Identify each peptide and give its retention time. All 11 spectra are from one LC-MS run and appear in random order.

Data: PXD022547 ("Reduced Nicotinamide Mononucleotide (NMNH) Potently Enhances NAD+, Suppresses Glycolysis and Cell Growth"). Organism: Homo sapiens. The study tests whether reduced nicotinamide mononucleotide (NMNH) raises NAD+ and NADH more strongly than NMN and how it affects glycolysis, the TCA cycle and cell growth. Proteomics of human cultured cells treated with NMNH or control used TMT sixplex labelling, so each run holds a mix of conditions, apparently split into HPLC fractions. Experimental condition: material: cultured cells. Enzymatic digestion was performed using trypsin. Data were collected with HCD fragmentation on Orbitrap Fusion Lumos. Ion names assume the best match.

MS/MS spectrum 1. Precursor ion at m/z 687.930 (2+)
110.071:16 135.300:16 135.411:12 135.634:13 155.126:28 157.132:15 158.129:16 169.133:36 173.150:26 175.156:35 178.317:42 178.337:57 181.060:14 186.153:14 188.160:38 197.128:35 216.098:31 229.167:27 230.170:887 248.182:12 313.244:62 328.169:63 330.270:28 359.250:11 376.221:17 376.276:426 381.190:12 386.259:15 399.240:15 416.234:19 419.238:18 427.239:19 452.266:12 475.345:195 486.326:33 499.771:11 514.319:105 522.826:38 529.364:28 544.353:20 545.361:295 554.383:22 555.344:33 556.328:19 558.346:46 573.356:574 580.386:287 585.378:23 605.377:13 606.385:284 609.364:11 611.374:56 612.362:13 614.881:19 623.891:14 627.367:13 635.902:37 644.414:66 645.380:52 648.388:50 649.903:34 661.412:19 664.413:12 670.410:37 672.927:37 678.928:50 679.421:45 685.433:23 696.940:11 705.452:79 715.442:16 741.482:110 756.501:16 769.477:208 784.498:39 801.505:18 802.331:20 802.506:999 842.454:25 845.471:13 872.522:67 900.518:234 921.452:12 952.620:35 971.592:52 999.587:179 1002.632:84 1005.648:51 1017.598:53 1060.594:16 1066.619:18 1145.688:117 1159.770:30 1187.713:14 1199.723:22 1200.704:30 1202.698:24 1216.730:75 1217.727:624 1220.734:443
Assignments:
* 376.276 = y1
* 475.345 = y2
* 606.385 = y3
* 705.452 = y4
* 802.506 = y5
* 1159.770 = y6
* 580.386 = y6²⁺
* 644.414 = y7²⁺
* 216.098 = b2
* 573.356 = b3
* 670.410 = b4
* 769.477 = b5
* 900.518 = b6
* 999.587 = b7
* 359.250 = y1-NH3
* 635.902 = y7-NH3²⁺
* 555.344 = b3-H2O
* 556.328 = b3-NH3
* 545.361 = a3
* 741.482 = a5
* 872.522 = a6
* 971.592 = a7
* 678.928 = precursor-H2O²⁺
* 679.421 = precursor-NH3²⁺
* 169.133 = int(PV-CO)
* 197.128 = int(PV)
* 328.169 = int(PVM)
* 427.239 = int(PVMV)
* 486.326 = int(QK[TMT6plex])
* 554.383 = int(K[TMT6plex]PV)
* 230.170 = intact tag
Top candidate: SQK[TMT6plex]PVMVK[TMT6plex]
How sure: near certain
Recorded at 29.1 min

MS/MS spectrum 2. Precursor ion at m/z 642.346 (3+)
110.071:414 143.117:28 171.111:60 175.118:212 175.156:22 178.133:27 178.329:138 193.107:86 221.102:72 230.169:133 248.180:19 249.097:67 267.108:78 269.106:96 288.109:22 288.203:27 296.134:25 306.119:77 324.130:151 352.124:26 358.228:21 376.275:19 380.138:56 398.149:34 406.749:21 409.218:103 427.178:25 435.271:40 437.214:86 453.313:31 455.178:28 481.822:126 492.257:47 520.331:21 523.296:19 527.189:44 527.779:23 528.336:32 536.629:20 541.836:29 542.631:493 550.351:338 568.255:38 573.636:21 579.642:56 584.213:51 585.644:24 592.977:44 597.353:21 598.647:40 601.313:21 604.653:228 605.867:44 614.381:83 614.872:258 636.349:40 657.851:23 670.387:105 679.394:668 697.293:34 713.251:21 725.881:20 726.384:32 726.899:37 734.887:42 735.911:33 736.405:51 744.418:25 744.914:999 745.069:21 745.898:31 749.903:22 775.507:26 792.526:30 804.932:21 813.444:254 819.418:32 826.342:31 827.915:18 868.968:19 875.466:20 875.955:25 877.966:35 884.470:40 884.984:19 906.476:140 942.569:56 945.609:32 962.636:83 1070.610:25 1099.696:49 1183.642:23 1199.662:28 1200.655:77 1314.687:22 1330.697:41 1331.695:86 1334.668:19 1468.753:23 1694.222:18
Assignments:
* 175.118 = y1
* 288.203 = y2
* 435.271 = y3
* 792.526 = y4
* 453.313 = y5²⁺
* 962.636 = y6
* 481.822 = y6²⁺
* 1099.696 = y7
* 550.351 = y7²⁺
* 614.872 = y8²⁺
* 679.394 = y9²⁺
* 744.914 = y10²⁺
* 813.444 = y11²⁺
* 542.631 = y11³⁺
* 877.966 = y12²⁺
* 585.644 = y12³⁺
* 906.476 = y13²⁺
* 604.653 = y13³⁺
* 171.111 = b2
* 437.214 = b4
* 568.255 = b5
* 697.293 = b6
* 826.342 = b7
* 819.418 = b12²⁺
* 875.955 = b13²⁺
* 775.507 = y4-NH3
* 945.609 = y6-NH3
* 541.836 = y7-NH3²⁺
* 605.867 = y8-H2O²⁺
* 670.387 = y9-H2O²⁺
* 735.911 = y10-H2O²⁺
* 736.405 = y10-NH3²⁺
* 804.932 = y11-NH3²⁺
* 143.117 = a2
* 409.218 = a4
* 636.349 = precursor-H2O³⁺
* 249.097 = int(EH-H2O)
* 267.108 = int(EH)
* 269.106 = int(HM)
* 306.119 = int(GEH-H2O)
* 324.130 = int(GEH)
* 380.138 = int(EHM-H2O)
* 398.149 = int(EHM)
* 527.189 = int(EHME)
* 110.071 = imm H
* 230.169 = intact tag
Top candidate: IGEHMEEHGIK[TMT6plex]FIR
How sure: near certain
Recorded at 34.7 min

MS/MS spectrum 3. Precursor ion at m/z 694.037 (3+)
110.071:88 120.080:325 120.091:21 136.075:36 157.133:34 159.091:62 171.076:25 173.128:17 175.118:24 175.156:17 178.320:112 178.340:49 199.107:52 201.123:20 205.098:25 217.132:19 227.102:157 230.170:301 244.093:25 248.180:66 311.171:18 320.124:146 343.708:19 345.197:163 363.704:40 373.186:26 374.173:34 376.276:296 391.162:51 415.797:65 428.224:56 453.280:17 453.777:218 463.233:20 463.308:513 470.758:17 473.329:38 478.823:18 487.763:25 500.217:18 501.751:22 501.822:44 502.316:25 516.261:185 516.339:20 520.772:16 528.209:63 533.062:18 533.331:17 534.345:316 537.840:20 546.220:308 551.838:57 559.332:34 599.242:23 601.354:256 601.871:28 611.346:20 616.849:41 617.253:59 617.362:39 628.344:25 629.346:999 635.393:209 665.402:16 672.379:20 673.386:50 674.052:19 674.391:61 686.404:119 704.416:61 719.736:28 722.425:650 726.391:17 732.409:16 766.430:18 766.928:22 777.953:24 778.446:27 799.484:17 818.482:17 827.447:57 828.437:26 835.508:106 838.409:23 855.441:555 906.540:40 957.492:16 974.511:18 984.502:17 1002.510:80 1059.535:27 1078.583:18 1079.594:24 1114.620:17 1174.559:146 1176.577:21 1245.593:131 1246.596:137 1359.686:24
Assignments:
* 376.276 = y1
* 463.308 = y2
* 534.345 = y3
* 635.393 = y4
* 722.425 = y5
* 835.508 = y6
* 906.540 = y7
* 453.777 = y7²⁺
* 345.197 = b1
* 516.261 = b3
* 629.346 = b4
* 855.441 = b6
* 1002.510 = b7
* 1059.535 = b8
* 1174.559 = b9
* 1245.593 = b10
* 516.339 = y3-H2O
* 704.416 = y5-H2O
* 818.482 = y6-NH3
* 838.409 = b6-NH3
* 984.502 = b7-H2O
* 601.354 = a4
* 827.447 = a6
* 974.511 = a7
* 173.128 = int(IS-CO)
* 199.107 = int(PE-CO)
* 201.123 = int(IS)
* 205.098 = int(FG)
* 227.102 = int(PE)
* 244.093 = int(GDA)
* 320.124 = int(FGD)
* 374.173 = int(PEF)
* 391.162 = int(FGDA)
* 546.220 = int(PEFGD)
* 617.253 = int(PEFGDA)
* 120.080 = imm F
* 230.170 = intact tag
* 1246.596 = b10+i
Top candidate: [TMT6plex]-N[Deamidated]GNLPEFGDAISTASK[TMT6plex]
How sure: near certain
Recorded at 70.9 min

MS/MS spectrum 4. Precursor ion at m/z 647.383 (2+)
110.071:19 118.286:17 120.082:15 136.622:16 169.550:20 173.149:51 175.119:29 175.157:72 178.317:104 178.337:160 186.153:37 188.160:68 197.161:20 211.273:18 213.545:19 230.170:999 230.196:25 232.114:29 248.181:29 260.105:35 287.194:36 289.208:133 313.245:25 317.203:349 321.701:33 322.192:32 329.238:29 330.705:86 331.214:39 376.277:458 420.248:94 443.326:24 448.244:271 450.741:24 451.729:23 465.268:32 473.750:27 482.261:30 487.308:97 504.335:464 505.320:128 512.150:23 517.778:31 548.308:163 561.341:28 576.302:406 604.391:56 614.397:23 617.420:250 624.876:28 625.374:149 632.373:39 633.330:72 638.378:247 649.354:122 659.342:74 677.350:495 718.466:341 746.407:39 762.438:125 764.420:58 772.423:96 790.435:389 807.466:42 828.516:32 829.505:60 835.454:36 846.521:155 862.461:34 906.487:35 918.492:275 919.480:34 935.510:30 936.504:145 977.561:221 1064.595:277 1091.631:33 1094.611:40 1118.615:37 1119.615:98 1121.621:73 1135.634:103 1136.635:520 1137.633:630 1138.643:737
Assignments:
* 376.277 = y1
* 504.335 = y2
* 617.420 = y3
* 718.466 = y4
* 846.521 = y5
* 977.561 = y6
* 317.203 = b1
* 448.244 = b2
* 576.302 = b3
* 677.350 = b4
* 790.435 = b5
* 918.492 = b6
* 487.308 = y2-NH3
* 828.516 = y5-H2O
* 829.505 = y5-NH3
* 659.342 = b4-H2O
* 772.423 = b5-H2O
* 289.208 = a1
* 420.248 = a2
* 548.308 = a3
* 649.354 = a4
* 762.438 = a5
* 638.378 = precursor-H2O²⁺
* 232.114 = int(MQ-CO)
* 260.105 = int(MQ)
* 230.170 = intact tag
Top candidate: [TMT6plex]-SMQTIQK[TMT6plex]
How sure: near certain
Recorded at 34.3 min

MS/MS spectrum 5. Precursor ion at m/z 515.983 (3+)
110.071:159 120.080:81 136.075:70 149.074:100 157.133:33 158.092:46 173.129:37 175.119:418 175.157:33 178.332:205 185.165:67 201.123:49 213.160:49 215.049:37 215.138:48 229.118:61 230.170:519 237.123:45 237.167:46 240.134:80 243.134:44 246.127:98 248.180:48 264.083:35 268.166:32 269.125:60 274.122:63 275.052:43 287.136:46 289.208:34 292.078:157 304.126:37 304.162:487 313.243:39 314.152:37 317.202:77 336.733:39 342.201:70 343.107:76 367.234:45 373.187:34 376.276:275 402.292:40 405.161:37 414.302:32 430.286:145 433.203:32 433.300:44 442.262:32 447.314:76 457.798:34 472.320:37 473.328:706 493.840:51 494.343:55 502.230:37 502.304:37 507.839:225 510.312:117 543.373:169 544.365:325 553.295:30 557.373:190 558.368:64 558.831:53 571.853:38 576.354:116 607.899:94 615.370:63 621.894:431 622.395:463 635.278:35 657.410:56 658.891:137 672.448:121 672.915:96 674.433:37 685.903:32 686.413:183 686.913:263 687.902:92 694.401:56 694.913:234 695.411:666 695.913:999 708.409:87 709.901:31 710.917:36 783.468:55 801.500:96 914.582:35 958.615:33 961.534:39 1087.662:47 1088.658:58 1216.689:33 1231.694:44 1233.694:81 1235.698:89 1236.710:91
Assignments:
* 175.119 = y1
* 304.162 = y2
* 433.203 = y3
* 558.831 = y7²⁺
* 615.370 = y8²⁺
* 317.202 = b1
* 430.286 = b2
* 543.373 = b3
* 657.410 = b4
* 507.839 = b5²⁺
* 557.373 = b6²⁺
* 621.894 = b7²⁺
* 686.413 = b8²⁺
* 158.092 = y1-NH3
* 287.136 = y2-NH3
* 289.208 = a1
* 402.292 = a2
* 510.312 = precursor-NH3³⁺
* 230.170 = intact tag
* 622.395 = b7²⁺+i
* 686.913 = b8²⁺+i
Top candidate: [TMT6plex]-SILNK[TMT6plex]VEER
How sure: near certain
Recorded at 41.6 min

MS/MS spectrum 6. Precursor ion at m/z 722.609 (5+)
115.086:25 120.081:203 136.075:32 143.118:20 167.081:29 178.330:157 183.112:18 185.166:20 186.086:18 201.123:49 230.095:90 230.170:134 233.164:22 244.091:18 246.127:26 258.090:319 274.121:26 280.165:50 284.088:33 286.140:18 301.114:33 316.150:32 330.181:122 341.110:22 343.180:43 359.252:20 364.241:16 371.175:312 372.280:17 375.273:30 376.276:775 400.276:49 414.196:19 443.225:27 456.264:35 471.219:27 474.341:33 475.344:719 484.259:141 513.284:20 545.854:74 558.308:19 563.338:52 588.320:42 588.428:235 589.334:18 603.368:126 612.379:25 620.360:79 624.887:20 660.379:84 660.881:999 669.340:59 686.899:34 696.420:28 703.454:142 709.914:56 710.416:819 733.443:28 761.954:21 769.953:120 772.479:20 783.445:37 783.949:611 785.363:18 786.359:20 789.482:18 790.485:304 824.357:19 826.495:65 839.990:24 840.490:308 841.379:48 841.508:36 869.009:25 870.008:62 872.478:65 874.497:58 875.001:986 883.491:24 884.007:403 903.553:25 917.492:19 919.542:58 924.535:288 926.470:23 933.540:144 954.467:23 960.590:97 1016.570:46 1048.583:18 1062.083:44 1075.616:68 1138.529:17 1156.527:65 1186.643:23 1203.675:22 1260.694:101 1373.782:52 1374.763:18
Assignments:
* 376.276 = y1
* 475.344 = y2
* 588.428 = y3
* 703.454 = y4
* 790.485 = y5
* 960.590 = y7
* 1075.616 = y8
* 1203.675 = y9
* 1260.694 = y10
* 1373.782 = y11
* 872.478 = y14²⁺
* 400.276 = b2
* 563.338 = b3
* 620.360 = b4
* 733.443 = b5
* 545.854 = b6²⁺
* 603.368 = b7²⁺
* 660.881 = b8²⁺
* 710.416 = b9²⁺
* 783.949 = b10²⁺
* 840.490 = b11²⁺
* 884.007 = b12²⁺
* 933.540 = b13²⁺
* 1062.083 = b15²⁺
* 359.252 = y1-NH3
* 772.479 = y5-H2O
* 1186.643 = y9-NH3
* 875.001 = b12-H2O²⁺
* 924.535 = b13-H2O²⁺
* 372.280 = a2
* 183.112 = int(LS-H2O)
* 186.086 = int(GQ)
* 201.123 = int(LS)
* 230.095 = int(PC[Carbamidomethyl]-CO)
* 244.091 = int(QN[Deamidated])
* 246.127 = int(C[Carbamidomethyl]I-CO)
* 258.090 = int(PC[Carbamidomethyl])
* 274.121 = int(C[Carbamidomethyl]I)
* 286.140 = int(N[Deamidated]GI)
* 301.114 = int(GQN[Deamidated])
* 316.150 = int(ISD)
* 371.175 = int(PC[Carbamidomethyl]I)
* 414.196 = int(LGQN[Deamidated])
* 484.259 = int(PC[Carbamidomethyl]IL)
* 588.320 = int(K[TMT6plex]DD)
* 669.340 = int(PC[Carbamidomethyl]ILGQ)
* 120.081 = imm F
* 136.075 = imm Y
* 230.170 = intact tag
Top candidate: [TMT6plex]-GLYGIK[TMT6plex]DDVFLSVPC[Carbamidomethyl]ILGQN[Deamidated]GISDLVK[TMT6plex]
How sure: near certain
Recorded at 105.3 min

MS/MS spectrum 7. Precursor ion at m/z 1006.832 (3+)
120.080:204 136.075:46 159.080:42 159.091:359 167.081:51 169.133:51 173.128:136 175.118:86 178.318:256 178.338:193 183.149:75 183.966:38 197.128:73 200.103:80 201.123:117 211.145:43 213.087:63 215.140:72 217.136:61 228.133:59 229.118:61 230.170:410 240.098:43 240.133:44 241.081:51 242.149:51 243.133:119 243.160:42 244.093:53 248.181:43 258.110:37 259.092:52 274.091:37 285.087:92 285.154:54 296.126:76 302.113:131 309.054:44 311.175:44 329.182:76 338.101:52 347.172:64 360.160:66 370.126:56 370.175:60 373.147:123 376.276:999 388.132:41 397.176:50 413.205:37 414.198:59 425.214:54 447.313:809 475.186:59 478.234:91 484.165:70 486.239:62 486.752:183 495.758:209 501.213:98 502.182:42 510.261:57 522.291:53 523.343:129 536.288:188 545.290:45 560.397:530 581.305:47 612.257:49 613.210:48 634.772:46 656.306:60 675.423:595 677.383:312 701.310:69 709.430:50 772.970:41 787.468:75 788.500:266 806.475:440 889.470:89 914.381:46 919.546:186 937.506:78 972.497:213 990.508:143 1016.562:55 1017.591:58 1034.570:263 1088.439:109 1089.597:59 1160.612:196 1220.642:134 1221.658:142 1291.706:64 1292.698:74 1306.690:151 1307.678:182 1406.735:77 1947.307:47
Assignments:
* 376.276 = y1
* 447.313 = y2
* 560.397 = y3
* 675.423 = y4
* 788.500 = y5
* 919.546 = y6
* 1034.570 = y7
* 201.123 = b2
* 329.182 = b3
* 701.310 = b6
* 1088.439 = b9
* 1016.562 = y7-H2O
* 311.175 = b3-H2O
* 173.128 = a2
* 285.154 = int(IGN)
* 360.160 = int(DML)
* 370.126 = int(EEE-H2O)
* 388.132 = int(EEE)
* 414.198 = int(EIGN)
* 475.186 = int(DMLD)
* 159.091 = imm W
* 230.170 = intact tag
Top candidate: SLQENEEEEIGNLELAWDMLDLAK[TMT6plex]
How sure: near certain
Recorded at 107.4 min

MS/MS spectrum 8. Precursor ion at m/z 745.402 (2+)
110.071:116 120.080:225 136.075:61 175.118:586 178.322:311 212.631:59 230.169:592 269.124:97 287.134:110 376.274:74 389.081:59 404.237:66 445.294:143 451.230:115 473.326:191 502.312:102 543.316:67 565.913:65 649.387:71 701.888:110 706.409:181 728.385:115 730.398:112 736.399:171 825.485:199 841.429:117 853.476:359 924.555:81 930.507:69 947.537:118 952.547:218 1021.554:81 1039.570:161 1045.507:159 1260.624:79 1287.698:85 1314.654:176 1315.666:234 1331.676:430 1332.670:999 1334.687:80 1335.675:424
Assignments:
* 175.118 = y1
* 451.230 = y3
* 841.429 = y7
* 1045.507 = y9
* 701.888 = y10²⁺
* 445.294 = b2
* 502.312 = b3
* 649.387 = b4
* 706.409 = b5
* 853.476 = b6
* 952.547 = b7
* 1039.570 = b8
* 1315.666 = b10
* 287.134 = y2-NH3
* 1021.554 = b8-H2O
* 825.485 = a6
* 924.555 = a7
* 1287.698 = a10
* 736.399 = precursor-H2O²⁺
* 120.080 = imm F
* 230.169 = intact tag
Top candidate: SK[TMT6plex]GFGFVSFER
How sure: near certain
Recorded at 49.6 min

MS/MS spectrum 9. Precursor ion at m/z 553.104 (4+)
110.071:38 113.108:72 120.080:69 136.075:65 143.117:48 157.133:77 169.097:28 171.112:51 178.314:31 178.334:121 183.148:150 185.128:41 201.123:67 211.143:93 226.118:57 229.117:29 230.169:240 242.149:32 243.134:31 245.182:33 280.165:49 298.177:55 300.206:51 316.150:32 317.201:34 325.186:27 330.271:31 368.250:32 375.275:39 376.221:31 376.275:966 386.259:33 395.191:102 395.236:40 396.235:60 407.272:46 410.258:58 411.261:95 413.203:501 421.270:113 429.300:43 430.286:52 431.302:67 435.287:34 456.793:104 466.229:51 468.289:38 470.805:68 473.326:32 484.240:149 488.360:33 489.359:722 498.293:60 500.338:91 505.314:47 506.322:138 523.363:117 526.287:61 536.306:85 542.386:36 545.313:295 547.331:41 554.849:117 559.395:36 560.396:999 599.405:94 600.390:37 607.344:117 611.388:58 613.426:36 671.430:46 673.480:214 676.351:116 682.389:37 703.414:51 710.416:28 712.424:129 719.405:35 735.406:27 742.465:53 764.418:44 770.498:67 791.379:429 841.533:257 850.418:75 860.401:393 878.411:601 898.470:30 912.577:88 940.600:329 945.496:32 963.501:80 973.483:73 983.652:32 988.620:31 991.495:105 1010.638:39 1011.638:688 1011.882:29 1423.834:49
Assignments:
* 376.275 = y1
* 489.359 = y2
* 245.182 = y2²⁺
* 560.396 = y3
* 673.480 = y4
* 988.620 = y7
* 171.112 = b2
* 242.149 = b3
* 599.405 = b4
* 300.206 = b4²⁺
* 841.533 = b6
* 421.270 = b6²⁺
* 940.600 = b7
* 470.805 = b7²⁺
* 1011.638 = b8
* 506.322 = b8²⁺
* 554.849 = b9²⁺
* 611.388 = b10²⁺
* 1423.834 = b12
* 712.424 = b12²⁺
* 542.386 = y3-H2O
* 703.414 = b12-H2O²⁺
* 143.117 = a2
* 157.133 = int(IA-CO)
* 169.097 = int(AP)
* 183.148 = int(PI-CO)
* 185.128 = int(IA)
* 201.123 = int(IS)
* 211.143 = int(PI)
* 229.117 = int(EV)
* 243.134 = int(LE)
* 280.165 = int(PIS-H2O)
* 298.177 = int(PIS)
* 316.150 = int(ISD)
* 413.203 = int(PISD)
* 429.300 = int(AK[TMT6plex])
* 500.338 = int(AAK[TMT6plex])
* 526.287 = int(PISDI)
* 600.390 = int(K[TMT6plex]LE)
* 613.426 = int(AAK[TMT6plex]L)
* 671.430 = int(AK[TMT6plex]LE)
* 230.169 = intact tag
Top candidate: VAAK[TMT6plex]LEVAPISDIIAIK[TMT6plex]
How sure: near certain
Recorded at 79.7 min

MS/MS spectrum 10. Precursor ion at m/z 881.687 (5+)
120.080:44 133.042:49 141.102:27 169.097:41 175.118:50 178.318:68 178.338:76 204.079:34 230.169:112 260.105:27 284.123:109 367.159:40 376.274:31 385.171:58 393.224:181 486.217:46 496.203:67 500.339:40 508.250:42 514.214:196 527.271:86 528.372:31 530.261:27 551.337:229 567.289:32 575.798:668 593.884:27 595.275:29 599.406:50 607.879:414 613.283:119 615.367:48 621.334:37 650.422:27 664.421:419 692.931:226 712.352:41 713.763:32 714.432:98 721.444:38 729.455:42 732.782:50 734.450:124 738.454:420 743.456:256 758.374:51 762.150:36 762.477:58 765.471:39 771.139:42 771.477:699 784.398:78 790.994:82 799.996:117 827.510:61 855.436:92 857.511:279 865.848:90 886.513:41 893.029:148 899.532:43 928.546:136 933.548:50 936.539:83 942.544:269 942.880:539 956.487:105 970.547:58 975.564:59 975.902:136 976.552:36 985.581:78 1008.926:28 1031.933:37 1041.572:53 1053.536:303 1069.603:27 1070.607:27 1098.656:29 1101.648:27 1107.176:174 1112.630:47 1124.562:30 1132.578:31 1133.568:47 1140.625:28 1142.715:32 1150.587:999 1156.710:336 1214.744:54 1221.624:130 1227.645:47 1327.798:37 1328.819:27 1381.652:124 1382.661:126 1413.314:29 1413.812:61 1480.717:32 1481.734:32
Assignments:
* 175.118 = y1
* 393.224 = y3
* 508.250 = y4
* 621.334 = y5
* 784.398 = y6
* 855.436 = y7
* 956.487 = y8
* 1053.536 = y9
* 527.271 = y9²⁺
* 1150.587 = y10
* 575.798 = y10²⁺
* 1221.624 = y11
* 1381.652 = y12
* 1480.717 = y13
* 551.337 = b6²⁺
* 1214.744 = b7
* 607.879 = b7²⁺
* 664.421 = b8²⁺
* 692.931 = b9²⁺
* 743.456 = b10²⁺
* 799.996 = b11²⁺
* 857.511 = b12²⁺
* 893.029 = b13²⁺
* 928.546 = b14²⁺
* 1107.176 = b15²⁺
* 738.454 = b15³⁺
* 1156.710 = b16²⁺
* 771.477 = b16³⁺
* 827.510 = b18³⁺
* 865.848 = b19³⁺
* 899.532 = b20³⁺
* 1413.314 = b21²⁺
* 942.544 = b21³⁺
* 975.564 = b22³⁺
* 1132.578 = y10-H2O
* 1133.568 = y10-NH3
* 567.289 = y10-NH3²⁺
* 734.450 = b10-H2O²⁺
* 790.994 = b11-H2O²⁺
* 1098.656 = b15-NH3²⁺
* 141.102 = int(PA-CO)
* 169.097 = int(PA)
* 260.105 = int(VC[Carbamidomethyl])
* 284.123 = int(PAD)
* 385.171 = int(PADT)
* 500.339 = int(AAK[TMT6plex])
* 514.214 = int(PADTE)
* 528.372 = int(AK[TMT6plex]V)
* 530.261 = int(PPTAY)
* 599.406 = int(AAK[TMT6plex]V)
* 613.283 = int(PADTEV)
* 615.367 = int(N[Deamidated]AAK[TMT6plex])
* 120.080 = imm F
* 133.042 = imm C(cam)
* 230.169 = intact tag
* 942.880 = b21³⁺+i
* 975.902 = b22³⁺+i
* 1382.661 = y12+i
* 1413.812 = b21²⁺+i
Top candidate: [TMT6plex]-K[TMT6plex]QSLGELIGTLN[Deamidated]AAK[TMT6plex]VPADTEVVC[Carbamidomethyl]APPTAYIDFAR
How sure: near certain
Recorded at 98.3 min

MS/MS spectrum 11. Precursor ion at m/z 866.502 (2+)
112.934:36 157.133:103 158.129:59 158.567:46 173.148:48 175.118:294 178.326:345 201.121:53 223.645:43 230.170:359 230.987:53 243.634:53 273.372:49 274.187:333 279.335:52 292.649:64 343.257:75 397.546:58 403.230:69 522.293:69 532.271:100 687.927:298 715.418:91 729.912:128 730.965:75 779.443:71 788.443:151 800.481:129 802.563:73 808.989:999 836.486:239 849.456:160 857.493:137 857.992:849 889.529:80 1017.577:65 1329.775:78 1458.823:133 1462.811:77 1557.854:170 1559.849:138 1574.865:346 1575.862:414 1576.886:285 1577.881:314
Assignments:
* 175.118 = y1
* 274.187 = y2
* 403.230 = y3
* 532.271 = y4
* 889.529 = y5
* 1017.577 = y6
* 687.927 = y7²⁺
* 808.989 = y9²⁺
* 715.418 = b4
* 1329.775 = b7
* 1458.823 = b8
* 729.912 = b8²⁺
* 779.443 = b9²⁺
* 800.481 = y9-NH3²⁺
* 201.121 = a2
* 857.493 = precursor-H2O²⁺
* 857.992 = precursor-NH3²⁺
* 230.170 = intact tag
Top candidate: DLEK[TMT6plex]QK[TMT6plex]EEVR
How sure: near certain
Recorded at 26.2 min